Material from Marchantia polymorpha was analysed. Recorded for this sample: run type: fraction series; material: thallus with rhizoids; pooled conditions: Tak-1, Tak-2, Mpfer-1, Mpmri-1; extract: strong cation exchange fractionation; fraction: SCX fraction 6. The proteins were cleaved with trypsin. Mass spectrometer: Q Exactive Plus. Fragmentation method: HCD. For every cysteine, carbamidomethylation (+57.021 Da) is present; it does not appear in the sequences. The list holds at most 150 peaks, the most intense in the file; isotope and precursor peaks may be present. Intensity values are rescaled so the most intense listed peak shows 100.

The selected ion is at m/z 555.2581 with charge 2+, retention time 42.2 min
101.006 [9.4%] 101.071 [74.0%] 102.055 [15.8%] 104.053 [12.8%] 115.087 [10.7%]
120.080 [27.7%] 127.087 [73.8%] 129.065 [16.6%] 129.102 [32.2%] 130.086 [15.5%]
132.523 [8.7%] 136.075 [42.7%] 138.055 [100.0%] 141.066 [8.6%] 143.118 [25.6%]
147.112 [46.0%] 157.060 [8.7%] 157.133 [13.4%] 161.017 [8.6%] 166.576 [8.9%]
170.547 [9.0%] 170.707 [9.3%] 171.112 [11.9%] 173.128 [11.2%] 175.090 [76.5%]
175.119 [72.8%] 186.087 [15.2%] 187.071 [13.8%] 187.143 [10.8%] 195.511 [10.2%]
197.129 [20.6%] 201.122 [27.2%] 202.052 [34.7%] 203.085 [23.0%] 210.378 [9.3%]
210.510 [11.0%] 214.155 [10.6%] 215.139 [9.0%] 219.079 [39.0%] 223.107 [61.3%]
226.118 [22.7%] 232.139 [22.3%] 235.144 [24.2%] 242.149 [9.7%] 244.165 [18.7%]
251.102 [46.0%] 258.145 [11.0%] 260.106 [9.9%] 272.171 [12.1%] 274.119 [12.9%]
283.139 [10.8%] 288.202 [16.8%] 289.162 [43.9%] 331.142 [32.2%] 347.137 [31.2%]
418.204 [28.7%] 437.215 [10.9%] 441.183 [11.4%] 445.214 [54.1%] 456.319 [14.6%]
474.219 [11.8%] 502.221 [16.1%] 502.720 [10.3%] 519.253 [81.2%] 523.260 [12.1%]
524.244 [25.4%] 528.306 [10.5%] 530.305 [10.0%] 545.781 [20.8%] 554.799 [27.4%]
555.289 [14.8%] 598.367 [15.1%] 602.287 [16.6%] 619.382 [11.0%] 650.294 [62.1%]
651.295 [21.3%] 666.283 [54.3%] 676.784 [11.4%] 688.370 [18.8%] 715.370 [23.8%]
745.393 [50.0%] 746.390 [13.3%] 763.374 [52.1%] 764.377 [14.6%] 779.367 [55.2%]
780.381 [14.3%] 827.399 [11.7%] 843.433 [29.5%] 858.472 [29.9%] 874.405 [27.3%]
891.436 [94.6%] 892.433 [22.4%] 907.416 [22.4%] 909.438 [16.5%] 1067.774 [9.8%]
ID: AM(ox)QLMTENR
P(correct): 99%
Mods: oxidation on M2
Molecular formula: C43H76N14O16S2
Calculated monoisotopic mass: 1108.5005 Da
Mass error: +1.0 ppm
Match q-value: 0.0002
Organism: Marchantia polymorpha
Precursor neutral mass: 1108.502 Da
Order taken from the database: A1-M2
Peak labels:
Q immonium 101.071
E immonium 102.055
M immonium 104.053
y1 175.119
b2 219.079
b3-CH4SO 283.139
y2 289.162
b3 347.137
y3 418.204
y7-H2O++ 437.215
y4-NH3 502.221
y4 519.253
prec-CH4SO++ 523.260
y5 650.294
y5 M+1 651.295
y6 763.374
y6 M+1 764.377
y7-NH3 874.405
y7 891.436
y7 M+1 892.433